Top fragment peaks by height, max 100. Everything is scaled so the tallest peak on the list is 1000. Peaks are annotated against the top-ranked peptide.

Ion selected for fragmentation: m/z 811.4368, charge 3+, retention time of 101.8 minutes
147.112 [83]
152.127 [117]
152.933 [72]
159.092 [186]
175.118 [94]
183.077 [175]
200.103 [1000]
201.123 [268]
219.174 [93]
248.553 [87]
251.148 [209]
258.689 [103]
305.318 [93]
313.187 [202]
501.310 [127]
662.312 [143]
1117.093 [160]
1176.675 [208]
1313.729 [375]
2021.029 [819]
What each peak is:
y1+ 175.118
b2-NH3+ 183.077
b2+ 200.103
SI internal 201.123
b3+ 313.187
y4+ 501.310
y19++ 1117.093
y10+ 1176.675
y11+ 1313.729
y17+ 2021.029
Proposed peptide: AQLVSITDQYHQSFLTVVLNR
Posterior probability: 0.90
Chemical formula: C109H174N30O33
Monoisotopic mass: 2431.2860 Da
Mass error: +1.1 ppm
Matched intensity: 74%
Backbone bonds with an ion: 7 of 20
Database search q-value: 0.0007
Protein match: Secretory phospholipase A2 receptor (PLA2R1, Q13018)
Organism: Homo sapiens
Precursor neutral mass: 2431.289 Da
Stretches of unproven order: A1-Q2, S5-Y10, Q12-V17, V18-N20

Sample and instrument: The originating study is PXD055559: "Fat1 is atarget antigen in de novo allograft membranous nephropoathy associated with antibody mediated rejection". Sampled organism(s): Homo sapiens. Recorded for this sample: material: kidney allograft glomeruli (laser-microdissected, FFPE). The peptides result from digestion with trypsin. The measurements were made on Q Exactive.